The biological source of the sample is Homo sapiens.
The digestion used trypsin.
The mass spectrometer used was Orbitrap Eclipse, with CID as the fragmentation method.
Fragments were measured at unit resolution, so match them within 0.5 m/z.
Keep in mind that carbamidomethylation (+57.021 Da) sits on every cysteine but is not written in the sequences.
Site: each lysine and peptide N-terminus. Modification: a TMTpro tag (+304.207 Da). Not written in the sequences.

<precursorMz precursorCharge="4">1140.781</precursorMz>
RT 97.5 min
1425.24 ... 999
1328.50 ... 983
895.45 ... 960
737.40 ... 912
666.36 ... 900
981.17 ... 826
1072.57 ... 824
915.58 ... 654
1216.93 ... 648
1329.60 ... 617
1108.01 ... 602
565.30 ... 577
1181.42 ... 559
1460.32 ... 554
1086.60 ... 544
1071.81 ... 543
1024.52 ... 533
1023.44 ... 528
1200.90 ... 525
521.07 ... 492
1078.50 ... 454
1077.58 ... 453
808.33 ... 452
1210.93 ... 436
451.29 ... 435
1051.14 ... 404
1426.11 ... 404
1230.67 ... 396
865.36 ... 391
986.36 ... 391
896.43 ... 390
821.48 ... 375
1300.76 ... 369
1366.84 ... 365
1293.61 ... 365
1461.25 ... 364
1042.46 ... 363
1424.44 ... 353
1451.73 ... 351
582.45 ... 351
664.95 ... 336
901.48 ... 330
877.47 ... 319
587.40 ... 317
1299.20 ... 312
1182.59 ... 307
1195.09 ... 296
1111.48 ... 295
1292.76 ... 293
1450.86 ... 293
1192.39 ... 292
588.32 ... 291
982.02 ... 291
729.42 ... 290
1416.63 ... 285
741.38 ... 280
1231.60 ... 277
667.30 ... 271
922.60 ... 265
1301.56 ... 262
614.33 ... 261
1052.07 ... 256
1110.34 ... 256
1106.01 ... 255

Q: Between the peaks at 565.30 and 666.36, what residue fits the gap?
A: The peaks are 101.06 apart, matching threonine (T) with residue mass 101.05.

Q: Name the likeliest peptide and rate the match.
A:
- SQSEESASAFSADDLMSIDLAEQMANDSDDSISAATNK (99%)

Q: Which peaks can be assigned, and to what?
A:
  451.29 y1
  565.30 y2
  666.36 y3
  737.40 y4
  808.33 y5
  895.45 y6
  922.60 y15++
  1200.90 y20++
  1300.76 y22++
  865.36 b5
  1023.44 b7
  1110.34 b8
  1181.42 b9
  1328.50 b10
  1195.09 b20++
  1230.67 b21++
  1424.44 b24++
  1460.32 b25++
  667.30 y3 13C
  896.43 y6 13C
  1182.59 b9 13C
  1329.60 b10 13C